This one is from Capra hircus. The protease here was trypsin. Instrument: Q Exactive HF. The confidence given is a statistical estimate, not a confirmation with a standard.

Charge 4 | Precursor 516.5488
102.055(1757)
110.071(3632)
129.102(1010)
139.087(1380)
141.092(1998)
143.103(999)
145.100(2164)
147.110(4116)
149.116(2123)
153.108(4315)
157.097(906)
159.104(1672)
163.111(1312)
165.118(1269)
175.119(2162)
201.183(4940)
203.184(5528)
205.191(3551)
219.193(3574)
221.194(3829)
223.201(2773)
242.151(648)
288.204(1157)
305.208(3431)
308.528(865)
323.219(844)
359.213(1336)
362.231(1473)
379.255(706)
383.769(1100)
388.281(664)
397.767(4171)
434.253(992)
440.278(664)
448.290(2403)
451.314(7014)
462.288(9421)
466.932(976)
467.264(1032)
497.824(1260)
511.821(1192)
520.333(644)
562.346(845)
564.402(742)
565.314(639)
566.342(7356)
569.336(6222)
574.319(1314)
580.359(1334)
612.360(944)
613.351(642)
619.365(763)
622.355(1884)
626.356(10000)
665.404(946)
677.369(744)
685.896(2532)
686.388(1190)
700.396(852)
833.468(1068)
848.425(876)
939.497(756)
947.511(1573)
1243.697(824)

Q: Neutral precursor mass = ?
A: 2062.166 Da, where the mass equals 4 times (m/z − 1.00728).

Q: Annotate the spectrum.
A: y1 +K(+304.21) (451.314) | y2 +D (566.342) | y3 +V (665.404) | b1 +(+304.21)-G (362.231) | b2^2 +K(+304.21) (397.767) | b3^2 +E (462.288) | b4^2 +V (511.821) | b5^2 +D (569.336) | b6^2 +N (626.356) | Imm-E (102.055) | intact tag (305.208)

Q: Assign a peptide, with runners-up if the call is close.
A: (+304.21)-GK(+304.21)EVDNFVDK(+304.21) (confidence 99%)

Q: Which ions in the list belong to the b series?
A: b1, b2, b3, b4, b5 and b6.

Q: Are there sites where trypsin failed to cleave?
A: The sequence shows 1: after K2.